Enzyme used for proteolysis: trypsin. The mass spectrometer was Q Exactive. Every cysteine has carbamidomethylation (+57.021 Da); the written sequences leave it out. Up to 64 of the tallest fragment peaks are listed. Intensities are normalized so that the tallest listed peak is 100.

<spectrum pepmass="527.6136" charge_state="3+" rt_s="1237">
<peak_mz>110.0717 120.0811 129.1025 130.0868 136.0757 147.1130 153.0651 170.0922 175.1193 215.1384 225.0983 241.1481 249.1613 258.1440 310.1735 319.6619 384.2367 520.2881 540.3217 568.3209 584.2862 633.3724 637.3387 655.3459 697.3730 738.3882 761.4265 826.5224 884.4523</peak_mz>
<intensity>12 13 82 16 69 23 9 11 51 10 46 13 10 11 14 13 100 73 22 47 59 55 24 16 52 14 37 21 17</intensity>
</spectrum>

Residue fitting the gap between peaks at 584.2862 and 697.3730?
The peaks are 113.0868 apart, matching leucine or isoleucine (L/I) with residue mass 113.0841.

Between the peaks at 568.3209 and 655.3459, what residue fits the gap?
The match is serine (S): gap 87.0250, residue mass 87.0320.

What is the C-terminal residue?
That is arginine (R).

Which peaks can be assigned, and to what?
175.12 [y1 +R], 584.29 [y4 +YM(ox)V], 697.37 [y5 +L], 384.24 [b4], 241.15 [b5++ +P], 568.32 [b6 +S], 655.35 [b7 +S], 884.45 [b9 +TQ], 520.29 [y4-CH4SO], 633.37 [y5-CH4SO], 761.43 [y6-CH4SO], 637.34 [b7-H2O], 738.39 [b8-H2O], 136.08 [imm(Y)]

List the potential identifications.
RAVGPSSTQLYM(ox)VR, probability 0.99

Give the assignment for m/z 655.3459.
The ion b7 accounts for m/z 655.3459: the first 7 residues (RAVGPSS), charge 1+.

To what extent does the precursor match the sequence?
The deviation from the calculated m/z of 527.6120 is +3.1 ppm.

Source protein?
Cytoplasmic FMR1-interacting protein 1 (Cyfip1, Q7TMB8), residues 550 to 563 (not unique: other genes encoding it, 1).